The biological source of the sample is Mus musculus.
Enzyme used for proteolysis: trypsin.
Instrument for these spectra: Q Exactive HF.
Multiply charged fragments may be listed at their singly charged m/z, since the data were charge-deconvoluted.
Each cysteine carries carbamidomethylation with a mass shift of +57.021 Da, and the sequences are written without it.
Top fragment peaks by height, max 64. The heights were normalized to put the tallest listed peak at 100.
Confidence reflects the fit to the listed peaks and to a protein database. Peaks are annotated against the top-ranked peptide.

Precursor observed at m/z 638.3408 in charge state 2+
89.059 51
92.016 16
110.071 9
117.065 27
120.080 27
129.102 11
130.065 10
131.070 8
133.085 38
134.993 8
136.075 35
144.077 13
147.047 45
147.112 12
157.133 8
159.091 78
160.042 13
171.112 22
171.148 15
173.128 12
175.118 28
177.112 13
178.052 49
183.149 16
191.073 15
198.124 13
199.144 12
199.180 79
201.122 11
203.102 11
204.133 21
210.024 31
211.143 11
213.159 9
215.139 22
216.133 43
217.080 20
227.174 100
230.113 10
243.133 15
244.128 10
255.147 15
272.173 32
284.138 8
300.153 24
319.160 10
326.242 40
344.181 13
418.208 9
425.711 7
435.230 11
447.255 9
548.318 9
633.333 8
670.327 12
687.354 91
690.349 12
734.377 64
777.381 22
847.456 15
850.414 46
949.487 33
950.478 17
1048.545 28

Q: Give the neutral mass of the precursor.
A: First m/z − 1.00728, then × 2: 1274.667 Da.

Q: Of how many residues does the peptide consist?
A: The peptide is 10 residues long.

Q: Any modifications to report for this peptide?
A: Nope.

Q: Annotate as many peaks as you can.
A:
136.075,imm(Y)
159.091,imm(W)
175.118,y1
215.139,a2
243.133,b2
255.147,y2-NH3
272.173,y2
300.153,internal IGE
418.208,y3-NH3
435.230,y3
548.318,y4
734.377,y6
847.456,y7

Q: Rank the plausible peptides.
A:
  LEWIGEIYPR	0.99